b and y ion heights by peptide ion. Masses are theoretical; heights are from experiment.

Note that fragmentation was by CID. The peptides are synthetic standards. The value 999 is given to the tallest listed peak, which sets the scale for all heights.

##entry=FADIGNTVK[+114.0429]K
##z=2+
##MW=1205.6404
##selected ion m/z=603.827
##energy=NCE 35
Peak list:
- 1060.542:160 [b9]
- 1059.579:20 [y9]
- 988.542:230 [y8]
- 873.515:210 [y7]
- 818.404:40 [b8]
- 760.431:999 [y6]
- 719.336:20 [b7]
- 703.410:190 [y5]
- 618.288:20 [b6]
- 589.367:120 [y4]
- 530.293:90 [y9++]
- 504.245:70 [b5]
- 494.775:320 [y8++]
- 488.319:100 [y3]
- 447.224:100 [b4]
- 437.261:50 [y7++]
- 389.251:150 [y2]
- 380.719:20 [y6++]
- 334.140:500 [b3]
- 219.113:100 [b2]

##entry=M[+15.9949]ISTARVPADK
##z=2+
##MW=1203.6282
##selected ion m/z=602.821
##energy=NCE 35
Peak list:
- 1058.530:624 [b10]
- 944.516:999 [y9]
- 943.503:250 [b9]
- 857.484:312 [y8]
- 775.413:874 [b7]
- 756.436:187 [y7]
- 685.399:125 [y6]
- 676.345:187 [b6]
- 529.298:312 [y5]
- 472.762:250 [y9++]
- 436.737:125 [b8++]
- 430.230:687 [y4]
- 348.159:125 [b3]
- 262.140:187 [y2]
- 261.127:187 [b2]

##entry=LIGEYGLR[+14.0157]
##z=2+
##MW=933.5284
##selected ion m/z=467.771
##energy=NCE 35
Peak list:
- 821.452:20 [y7]
- 746.408:10 [b7]
- 708.367:999 [y6]
- 651.346:20 [y5]
- 576.303:30 [b5]
- 522.303:130 [y4]
- 413.239:80 [b4]
- 411.229:40 [y7++]
- 359.240:70 [y3]
- 354.687:10 [y6++]
- 284.197:20 [b3]
- 227.175:250 [b2]
- 189.135:10 [y1]

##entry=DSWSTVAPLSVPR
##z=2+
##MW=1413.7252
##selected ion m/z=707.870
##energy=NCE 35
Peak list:
- 1143.568:90 [b11]
- 1044.500:40 [b10]
- 1026.594:100 [y10]
- 957.468:30 [b9]
- 939.562:90 [y9]
- 838.515:220 [y8]
- 747.331:240 [b7]
- 739.446:999 [y7]
- 676.294:270 [b6]
- 668.409:719 [y6]
- 650.356:20 [y12++]
- 606.840:70 [y11++]
- 577.225:30 [b5]
- 571.356:10 [y5]
- 476.178:30 [b4]
- 458.272:60 [y4]
- 389.146:30 [b3]
- 371.240:100 [y3]
- 272.172:140 [y2]

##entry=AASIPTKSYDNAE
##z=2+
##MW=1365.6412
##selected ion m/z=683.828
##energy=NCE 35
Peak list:
- 1219.595:20 [b12]
- 1148.558:80 [b11]
- 1137.542:20 [y10]
- 1034.515:50 [b10]
- 1024.458:999 [y9]
- 927.405:10 [y8]
- 919.488:60 [b9]
- 826.358:20 [y7]
- 756.425:20 [b8]
- 698.263:20 [y6]
- 669.393:20 [b7]
- 648.309:30 [y12++]
- 612.791:50 [y11++]
- 611.231:80 [y5]
- 610.301:460 [b12++]
- 574.783:20 [b11++]
- 569.275:30 [y10++]
- 541.298:10 [b6]
- 517.761:30 [b10++]
- 512.733:80 [y9++]
- 448.167:10 [y4]
- 343.198:120 [b4]
- 230.114:30 [b3]

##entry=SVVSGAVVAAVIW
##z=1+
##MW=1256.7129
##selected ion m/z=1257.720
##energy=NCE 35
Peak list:
- 1053.630:999 [b12]
- 940.546:919 [b11]
- 841.478:410 [b10]
- 770.441:60 [b9]
- 699.404:40 [b8]
- 600.335:20 [b7]